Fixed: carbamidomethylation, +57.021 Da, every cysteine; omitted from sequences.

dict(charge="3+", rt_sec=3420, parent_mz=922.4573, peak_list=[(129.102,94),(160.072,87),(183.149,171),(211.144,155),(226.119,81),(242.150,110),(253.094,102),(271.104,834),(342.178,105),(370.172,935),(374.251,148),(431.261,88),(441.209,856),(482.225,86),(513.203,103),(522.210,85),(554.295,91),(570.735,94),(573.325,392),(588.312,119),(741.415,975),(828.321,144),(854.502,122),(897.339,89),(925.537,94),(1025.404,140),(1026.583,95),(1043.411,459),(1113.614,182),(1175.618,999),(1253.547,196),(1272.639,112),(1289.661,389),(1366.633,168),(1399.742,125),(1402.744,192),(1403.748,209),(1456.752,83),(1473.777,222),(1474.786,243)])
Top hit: ALHDDM(+15.99)ESQPLIGTQSTAIPAPTDLK
Chance of being right: 90%
Runners-up: none in contention
Mods: oxidation on M6
Molecular formula: C118H193N31O43S
Theoretical neutral mass: 2764.3589 Da
Error: -3.2 ppm
Matched intensity: 37%
Bond coverage: 11 of 25
Observed mass: 2764.350 Da
Explained peaks:
129.102: y(1)-H2O
482.225: PAPTD internal
513.203: b(9)-H2O²⁺
522.210: b(9)²⁺
570.735: b(10)²⁺
573.325: y(5)
741.415: y(7)
828.321: b(7)
854.502: y(8)
897.339: b(8)-H2O
925.537: y(9)
1025.404: b(9)-H2O
1026.583: y(10)
1043.411: b(9)
1113.614: y(11)
1253.547: b(11)
1366.633: b(12)
1399.742: y(14)

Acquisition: Origin (species): Homo sapiens. Sample conditions: clinical group: histologically normal; time: fetal; material: gut; extract: basic reversed-phase peptide fractionation; method: basic reversed-phase fractionation, LTQ Orbitrap Elite; fraction: 09. MS/MS fragmentation: HCD.